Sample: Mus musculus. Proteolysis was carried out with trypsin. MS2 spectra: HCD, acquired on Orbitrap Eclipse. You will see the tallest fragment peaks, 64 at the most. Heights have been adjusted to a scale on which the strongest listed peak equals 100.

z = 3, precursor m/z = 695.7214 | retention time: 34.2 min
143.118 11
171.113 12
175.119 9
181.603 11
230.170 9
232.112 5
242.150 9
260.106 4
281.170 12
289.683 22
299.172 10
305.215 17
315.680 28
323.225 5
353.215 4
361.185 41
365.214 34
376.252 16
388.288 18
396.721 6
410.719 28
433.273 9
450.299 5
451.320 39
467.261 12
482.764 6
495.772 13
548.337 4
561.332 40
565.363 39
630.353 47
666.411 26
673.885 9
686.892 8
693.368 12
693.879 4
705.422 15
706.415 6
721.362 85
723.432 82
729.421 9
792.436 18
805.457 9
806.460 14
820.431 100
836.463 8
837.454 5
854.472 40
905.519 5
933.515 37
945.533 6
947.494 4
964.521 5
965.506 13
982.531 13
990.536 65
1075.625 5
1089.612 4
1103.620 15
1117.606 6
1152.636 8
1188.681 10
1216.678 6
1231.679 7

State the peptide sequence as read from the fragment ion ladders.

The neutral mass of the precursor (m/z 695.7214, 3+) is 2084.142 Da.

We read the y series from the C-terminus, starting from water plus a proton (19.018):
y1 451.320: +432.302 = K(+304.21)
y2 565.363: +114.043 = N
y3 666.411: +101.048 = T
y4 723.432: +57.021 = G
y5 854.472: +131.040 = M
y6 982.531: +128.059 = Q
y8 1152.636: +170.105 = perhaps A + V, or G + L/I (order unknown)
Last y ion to MH+: 932.51 = a gap of unknown composition

b series from the N-terminal end, starting value H+ (1.007):
b1 376.252: +375.245 = A with the terminal +304.21
b2 433.273: +57.021 = G
b3 561.332: +128.059 = Q
b4 721.362: +160.030 = C(+57.02)
b5 820.431: +99.069 = V
b6 933.515: +113.084 = L/I
b7 990.536: +57.021 = G
b8 1103.620: +113.084 = L/I
b9 1231.679: +128.059 = Q

The matched sequence, (+304.21)-AGQC(+57.02)VIGLQMGTNK(+304.21), has a theoretical mass of 2084.137 Da. Telling L from I takes more than these masses.

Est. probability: 99%
Assigned peaks: 451.320 [y1]; 565.363 [y2]; 666.411 [y3]; 723.432 [y4]; 854.472 [y5]; 982.531 [y6]; 1152.636 [y8]; 376.252 [b1]; 433.273 [b2]; 561.332 [b3]; 721.362 [b4]; 820.431 [b5]; 933.515 [b6]; 990.536 [b7]; 1103.620 [b8]; 1231.679 [b9]; 548.337 [y2-NH3]; 705.422 [y4-H2O]; 353.215 [y4-H2O++]; 836.463 [y5-H2O]; 837.454 [y5-NH3]; 964.521 [y6-H2O]; 965.506 [y6-NH3]; 482.764 [y6-H2O++]; 693.368 [a4]; 792.436 [a5]; 905.519 [a6]; 1075.625 [a8]; 143.118 [internal-IG-CO]; 171.113 [internal-IG]; 232.112 [internal-C(+57.02)V-CO]; 242.150 [internal-LQ]; 260.106 [internal-C(+57.02)V]; 299.172 [internal-GLQ]; 305.215 [cleaved tag]